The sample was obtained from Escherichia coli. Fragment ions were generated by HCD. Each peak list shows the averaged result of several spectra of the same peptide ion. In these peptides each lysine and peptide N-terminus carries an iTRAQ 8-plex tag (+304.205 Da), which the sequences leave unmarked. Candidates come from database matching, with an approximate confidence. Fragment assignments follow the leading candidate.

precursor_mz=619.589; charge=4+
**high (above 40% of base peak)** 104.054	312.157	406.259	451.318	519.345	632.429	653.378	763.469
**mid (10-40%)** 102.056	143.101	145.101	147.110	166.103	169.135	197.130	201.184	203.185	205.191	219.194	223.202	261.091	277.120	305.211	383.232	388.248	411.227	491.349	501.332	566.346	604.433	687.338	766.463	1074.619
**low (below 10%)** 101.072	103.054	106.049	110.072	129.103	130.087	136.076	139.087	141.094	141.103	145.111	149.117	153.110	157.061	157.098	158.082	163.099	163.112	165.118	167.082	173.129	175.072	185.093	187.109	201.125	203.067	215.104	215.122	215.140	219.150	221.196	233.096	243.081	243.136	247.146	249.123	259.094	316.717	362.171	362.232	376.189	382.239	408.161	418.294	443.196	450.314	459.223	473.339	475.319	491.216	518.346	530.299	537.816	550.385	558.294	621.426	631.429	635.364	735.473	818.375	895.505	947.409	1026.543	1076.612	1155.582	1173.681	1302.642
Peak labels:
- 451.318: y_1+ +K
- 566.346: y_2+ +D
- 653.378: y_3+ +S
- 766.463: y_4+ +L
- 895.505: y_5+ +E
- 1026.543: y_6+ +M
- 1155.582: y_7+ +E
- 406.259: b_1+ +T
- 519.345: b_2+ +I
- 632.429: b_3+ +I
- 763.469: b_4+ +M
- 1074.619: b_7+ +PVD
- 1173.681: b_8+ +V
- 635.364: y_3-H2O+
- 501.332: b_2-H2O+
- 491.349: a_2+
- 604.433: a_3+
- 735.473: a_4+
- 169.135: internal-PV-CO
- 173.129: internal-LS-CO
- 175.072: internal-SD-CO
- 187.109: internal-VD-CO
- 197.130: internal-PV
- 201.125: internal-LS
- 203.067: internal-SD
- 215.104: internal-VD
- 215.140: internal-EL-CO
- 219.150: internal-VF-CO
- 233.096: internal-EM-CO
- 243.081: internal-EM-H2O
- 243.136: internal-EL
- 247.146: internal-VF
- 249.123: internal-FE-CO
- 261.091: internal-EM
- 277.120: internal-FE
- 312.157: internal-PVD
- 362.171: internal-DVF
- 376.189: internal-VFE
- 408.161: internal-FEM
- 411.227: internal-PVDV
- 443.196: internal-MPVD
- 491.216: internal-DVFE
- 558.294: internal-PVDVF
- 687.338: internal-PVDVFE
- 102.056: imm E
- 104.054: imm M
- 305.211: intact tag
Top hit: TIIMPVDVFEMELSDK, 0.99
Modifications: only the fixed ones
Chemical formula: C97[13C]14H183N23[15N]2O33S2
Calculated mass: 2474.3262 Da
Share of listed intensity explained: 71%
Source protein: Universal stress protein UP12 (uspG, P39177)
Protein positions: 4-19
Protein's organism: Escherichia coli
Stretches of unproven order: P5-D7